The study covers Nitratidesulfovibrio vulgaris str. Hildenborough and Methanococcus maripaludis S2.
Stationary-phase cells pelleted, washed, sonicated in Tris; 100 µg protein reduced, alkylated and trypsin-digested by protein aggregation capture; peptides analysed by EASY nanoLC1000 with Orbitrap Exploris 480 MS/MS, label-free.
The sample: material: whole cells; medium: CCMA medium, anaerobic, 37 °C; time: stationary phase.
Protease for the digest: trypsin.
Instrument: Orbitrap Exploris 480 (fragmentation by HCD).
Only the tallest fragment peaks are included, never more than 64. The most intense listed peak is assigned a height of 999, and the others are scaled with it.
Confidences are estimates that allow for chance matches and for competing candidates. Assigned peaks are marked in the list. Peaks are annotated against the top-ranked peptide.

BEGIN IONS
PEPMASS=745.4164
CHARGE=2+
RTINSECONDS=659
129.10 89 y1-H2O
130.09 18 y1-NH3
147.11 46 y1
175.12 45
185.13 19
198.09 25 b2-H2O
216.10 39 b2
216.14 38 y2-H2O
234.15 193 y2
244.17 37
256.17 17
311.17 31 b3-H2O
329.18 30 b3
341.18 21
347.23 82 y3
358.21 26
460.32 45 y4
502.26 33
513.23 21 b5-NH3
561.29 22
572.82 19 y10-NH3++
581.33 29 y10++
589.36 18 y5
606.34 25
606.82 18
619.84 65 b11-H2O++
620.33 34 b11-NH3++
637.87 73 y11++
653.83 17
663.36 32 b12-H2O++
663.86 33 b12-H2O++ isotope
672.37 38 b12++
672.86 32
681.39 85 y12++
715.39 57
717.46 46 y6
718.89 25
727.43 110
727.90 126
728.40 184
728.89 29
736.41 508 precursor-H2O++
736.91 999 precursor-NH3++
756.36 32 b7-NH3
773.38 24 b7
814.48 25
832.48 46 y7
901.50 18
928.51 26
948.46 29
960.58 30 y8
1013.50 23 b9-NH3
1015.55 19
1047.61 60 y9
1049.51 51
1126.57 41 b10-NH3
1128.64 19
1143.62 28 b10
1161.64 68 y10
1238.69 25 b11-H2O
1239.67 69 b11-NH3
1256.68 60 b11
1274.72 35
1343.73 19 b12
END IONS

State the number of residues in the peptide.
13 amino acid residues.

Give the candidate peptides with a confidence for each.
QSLNSKDKELLSK
Chance of being right: 99%
Could also be: none close

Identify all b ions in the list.
b2, b3, b7, b10, b11 and b12.

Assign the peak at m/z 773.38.
mz=773.38; ion=b7; description=the first 7 residues (QSLNSKD), charge 1+

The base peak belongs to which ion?
That's precursor-NH3++ at m/z 736.91, in other words the whole peptide after loss of ammonia.

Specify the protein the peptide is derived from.
Tungsten containing formylmethanofruran dehydrogenase subunit C-related protein (MMP0070, Q6M147, Methanococcus maripaludis), residues 290 to 302.